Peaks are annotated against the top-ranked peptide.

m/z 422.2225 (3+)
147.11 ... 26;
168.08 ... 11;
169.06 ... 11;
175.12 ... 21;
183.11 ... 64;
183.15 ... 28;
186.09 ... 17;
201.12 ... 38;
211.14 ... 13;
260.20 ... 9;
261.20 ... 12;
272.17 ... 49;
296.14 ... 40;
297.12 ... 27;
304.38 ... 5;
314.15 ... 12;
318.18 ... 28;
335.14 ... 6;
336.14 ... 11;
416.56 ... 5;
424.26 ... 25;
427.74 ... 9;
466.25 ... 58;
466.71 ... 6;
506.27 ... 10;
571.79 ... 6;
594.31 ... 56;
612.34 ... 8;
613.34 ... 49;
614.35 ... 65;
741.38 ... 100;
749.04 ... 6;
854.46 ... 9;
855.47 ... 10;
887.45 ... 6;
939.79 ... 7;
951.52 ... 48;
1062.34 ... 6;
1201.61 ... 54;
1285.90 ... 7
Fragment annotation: 168.08 b2-H2O, 169.06 b2-NH3, 175.12 y1, 183.15 internal-PL-CO, 186.09 b2, 211.14 internal-PL, 272.17 y2, 296.14 b3-H2O, 297.12 b3-NH3, 314.15 b3, 427.74 y7^2+, 466.25 y4, 506.27 b5-H2O, 594.31 y5, 741.38 y6, 854.46 y7, 855.47 y7 isotope, 951.52 y8
ID: QGQPLFQGHPR
Certainty: 99%
PTMs: none; Formula: C56H85N19O15; Calculated mass: 1263.6473 Da; Intensity explained: 54%; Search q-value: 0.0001; Protein match: Collagen alpha-5(VI) chain (Col6a5, A6H584); Position in protein: 1238-1248; Measured neutral mass: 1263.646 Da

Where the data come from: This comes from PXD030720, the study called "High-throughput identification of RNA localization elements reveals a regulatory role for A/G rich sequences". Organism(s): Mus musculus. Desthiobiotinylated in vitro transcribed RNA probes on streptavidin beads incubated with differentiated CAD or N2a cell lysate; eluates TCA-precipitated, microwave-assisted trypsin digestion; nanoAcquity UPLC with Q Exactive, HCD; MaxQuant label-free. Conditions of this sample: material: RNA pull-down eluate from differentiated neuronal cell lysate; extract: desthiobiotinylated RNA affinity purification. Proteins were proteolysed with trypsin. Instrument for these spectra: Q Exactive HF. Processing: isotope clusters collapsed and converted to charge 1; other peaks left as measured.